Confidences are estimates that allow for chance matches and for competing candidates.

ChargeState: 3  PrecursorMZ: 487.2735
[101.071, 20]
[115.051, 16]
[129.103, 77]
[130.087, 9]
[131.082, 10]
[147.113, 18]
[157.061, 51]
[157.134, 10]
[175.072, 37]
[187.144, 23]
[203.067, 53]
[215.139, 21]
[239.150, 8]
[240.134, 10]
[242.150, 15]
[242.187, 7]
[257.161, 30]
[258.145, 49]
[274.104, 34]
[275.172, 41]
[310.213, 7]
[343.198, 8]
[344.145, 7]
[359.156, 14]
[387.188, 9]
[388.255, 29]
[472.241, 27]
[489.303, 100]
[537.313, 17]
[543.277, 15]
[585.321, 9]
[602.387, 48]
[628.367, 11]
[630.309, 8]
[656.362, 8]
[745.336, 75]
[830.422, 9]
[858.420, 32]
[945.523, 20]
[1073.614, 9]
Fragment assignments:
* 147.113 = y1
* 275.172 = y2
* 388.255 = y3
* 489.303 = y4
* 602.387 = y5
* 945.523 = y8
* 1073.614 = y9
* 537.313 = y9²⁺
* 203.067 = b2
* 274.104 = b3
* 387.188 = b4
* 258.145 = b5²⁺
* 630.309 = b6
* 745.336 = b7
* 858.420 = b8
* 129.103 = y1-H2O
* 130.087 = y1-NH3
* 257.161 = y2-H2O
* 175.072 = a2
* 830.422 = a8
* 187.144 = int IT-CO
* 215.139 = int IT
* 242.150 = int LQ
* 242.187 = int LK
* 343.198 = int TLQ
* 344.145 = int DDI
* 359.156 = int KDD
* 472.241 = int LKDD
* 101.071 = Imm-Q
ID: SDALKDDIITLQK [0.99]
PTMs: none; Molecular formula: C63H110N16O23; Theoretical neutral mass: 1458.7930 Da; Error: +3.9 ppm; Intensity explained: 85%; Protein match: Major antigen-like (LOC116302485, A0A6P8ILG1); Protein positions: 2597-2609; Stretches of unproven order: S1-D2

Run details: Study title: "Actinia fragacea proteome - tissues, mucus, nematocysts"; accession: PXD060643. Material from Actinia fragacea was analysed. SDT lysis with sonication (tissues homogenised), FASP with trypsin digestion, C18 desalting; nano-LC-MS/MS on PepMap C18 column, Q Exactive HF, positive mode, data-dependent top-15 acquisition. Sample details: extract: SDT buffer protein extract, trypsin digest. Proteins were cut into peptides with trypsin. For these measurements the instrument was Q Exactive HF and fragmentation was done by HCD.